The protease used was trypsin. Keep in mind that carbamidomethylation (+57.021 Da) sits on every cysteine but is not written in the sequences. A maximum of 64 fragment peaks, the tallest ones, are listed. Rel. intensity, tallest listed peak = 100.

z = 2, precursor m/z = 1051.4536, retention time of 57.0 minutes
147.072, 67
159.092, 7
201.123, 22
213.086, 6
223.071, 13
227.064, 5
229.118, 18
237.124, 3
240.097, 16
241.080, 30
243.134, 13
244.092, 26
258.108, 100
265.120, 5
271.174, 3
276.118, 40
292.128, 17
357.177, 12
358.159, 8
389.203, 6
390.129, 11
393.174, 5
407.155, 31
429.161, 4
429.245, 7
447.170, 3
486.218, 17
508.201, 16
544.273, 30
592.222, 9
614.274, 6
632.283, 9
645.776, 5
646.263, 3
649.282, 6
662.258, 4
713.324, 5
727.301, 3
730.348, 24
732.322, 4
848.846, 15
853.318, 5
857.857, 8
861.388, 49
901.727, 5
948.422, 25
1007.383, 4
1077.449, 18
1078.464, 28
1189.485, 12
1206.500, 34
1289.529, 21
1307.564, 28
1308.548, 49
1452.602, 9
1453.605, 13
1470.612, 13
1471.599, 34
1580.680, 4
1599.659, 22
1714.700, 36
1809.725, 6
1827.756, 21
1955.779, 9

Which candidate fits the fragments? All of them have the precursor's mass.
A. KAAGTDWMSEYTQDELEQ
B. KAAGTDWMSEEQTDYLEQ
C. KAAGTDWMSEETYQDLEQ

Candidate C. The number of matched b and y ions is 9 for A, 10 for B and 13 for C.

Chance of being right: 99%
Identified fragments: [(276.118, "y2"), (389.203, "y3"), (632.283, "y5"), (271.174, "b3"), (429.245, "b5"), (544.273, "b6"), (730.348, "b7"), (861.388, "b8"), (948.422, "b9"), (1077.449, "b10"), (1206.500, "b11"), (1307.564, "b12"), (1470.612, "b13"), (258.108, "y2-H2O"), (486.218, "y4-H2O"), (614.274, "y5-H2O"), (1955.779, "y17-H2O"), (713.324, "b7-NH3"), (1189.485, "b11-NH3"), (1289.529, "b12-H2O"), (645.776, "b12-NH3²⁺"), (1452.602, "b13-H2O"), (1453.605, "b13-NH3"), (727.301, "b13-NH3²⁺"), (1580.680, "b14-H2O"), (848.846, "b15-NH3²⁺"), (201.123, "internal-DL-CO"), (229.118, "internal-DL"), (237.124, "internal-TY-CO"), (243.134, "internal-LE"), (244.092, "internal-QD"), (265.120, "internal-TY"), (292.128, "internal-YQ"), (357.177, "internal-QDL"), (358.159, "internal-DLE"), (393.174, "internal-TYQ"), (407.155, "internal-YQD"), (447.170, "internal-SEET"), (508.201, "internal-TYQD"), (159.092, "imm. W")]